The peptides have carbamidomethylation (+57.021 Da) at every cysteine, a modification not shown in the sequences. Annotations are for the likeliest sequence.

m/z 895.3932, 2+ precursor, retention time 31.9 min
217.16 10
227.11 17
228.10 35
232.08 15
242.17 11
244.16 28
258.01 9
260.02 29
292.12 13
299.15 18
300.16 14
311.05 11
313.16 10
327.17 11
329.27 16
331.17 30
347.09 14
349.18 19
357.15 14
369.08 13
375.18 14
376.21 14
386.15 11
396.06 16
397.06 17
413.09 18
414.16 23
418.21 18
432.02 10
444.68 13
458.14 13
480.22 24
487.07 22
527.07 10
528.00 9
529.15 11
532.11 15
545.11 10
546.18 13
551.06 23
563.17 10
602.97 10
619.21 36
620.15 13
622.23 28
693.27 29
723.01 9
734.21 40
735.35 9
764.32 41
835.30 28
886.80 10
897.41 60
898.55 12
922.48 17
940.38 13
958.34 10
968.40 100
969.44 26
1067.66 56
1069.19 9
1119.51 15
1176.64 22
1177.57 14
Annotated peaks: y2 = 260.02, y3 = 331.17, y4 = 418.21, y5 = 532.11, y6 = 619.21, y7 = 734.21, y8 = 897.41, y9 = 968.40, y10 = 1067.66, b4 = 375.18, b5 = 432.02, b6 = 563.17, b7 = 723.01, y2-H2O = 242.17, y3-H2O = 313.16, b3-H2O = 228.10, b4-H2O = 357.15, b5-H2O = 414.16, b6-H2O = 545.11, a4 = 347.09, y6 iso1 = 620.15, y7 iso1 = 735.35, y8 iso1 = 898.55, y9 iso1 = 969.44
Assignment: STGEGMCVAYDSNSALK
Estimated confidence: 0.99
Alternative assignments: none found
Modifications: only the fixed ones
Formula: C72H116N20O29S2
Calculated mass: 1788.7659 Da

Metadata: Origin (species): Bacillus subtilis subsp. subtilis NCIB 3610 = ATCC 6051 = DSM 10. Sample conditions: strain: NCIB 3610; material: pellicle biofilm cells; time: 28 h. The digest was prepared with trypsin. How were the ions fragmented? By HCD. Fragment m/z values are accurate only to about 0.5.